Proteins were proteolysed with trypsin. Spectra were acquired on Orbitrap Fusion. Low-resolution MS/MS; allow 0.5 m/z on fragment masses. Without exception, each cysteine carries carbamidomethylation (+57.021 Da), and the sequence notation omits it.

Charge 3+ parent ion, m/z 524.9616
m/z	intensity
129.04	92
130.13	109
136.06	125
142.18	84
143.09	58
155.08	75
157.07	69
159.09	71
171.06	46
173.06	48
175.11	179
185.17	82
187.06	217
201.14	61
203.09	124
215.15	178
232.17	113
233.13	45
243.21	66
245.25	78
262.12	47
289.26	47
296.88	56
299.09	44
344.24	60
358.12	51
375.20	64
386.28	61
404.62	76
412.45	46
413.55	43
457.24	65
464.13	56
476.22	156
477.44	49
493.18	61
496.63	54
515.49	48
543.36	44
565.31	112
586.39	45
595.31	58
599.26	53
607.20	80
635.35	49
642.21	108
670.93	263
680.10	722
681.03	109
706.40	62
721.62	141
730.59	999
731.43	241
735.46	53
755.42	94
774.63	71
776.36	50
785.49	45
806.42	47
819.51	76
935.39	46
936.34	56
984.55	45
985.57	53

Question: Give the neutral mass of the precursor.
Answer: In daltons, 1571.863, from (m/z − 1.00728) × 3.

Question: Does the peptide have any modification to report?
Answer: No, none.

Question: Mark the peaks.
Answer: [(175.11, "y1 +R"), (262.12, "y2 +S"), (375.20, "y3 +L"), (476.22, "y4 +T"), (774.63, "y8"), (680.10, "y13^2+"), (730.59, "y14^2+ +T"), (215.15, "b2 +IT"), (457.24, "b9^2+"), (984.55, "b10 +A"), (157.07, "y1-H2O"), (670.93, "y13-H2O^2+"), (721.62, "y14-H2O^2+"), (187.06, "a2")]

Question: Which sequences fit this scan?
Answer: ITGLREEGGALTLSR
Match confidence: very strong, 99%

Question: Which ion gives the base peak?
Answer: Identity of m/z 730.59: y14^2+ - the last 14 residues (TGLREEGGALTLSR), charge 2+.

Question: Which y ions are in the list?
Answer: y1, y2, y3, y4, y8, y13 and y14.

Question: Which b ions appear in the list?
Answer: b2, b9 and b10.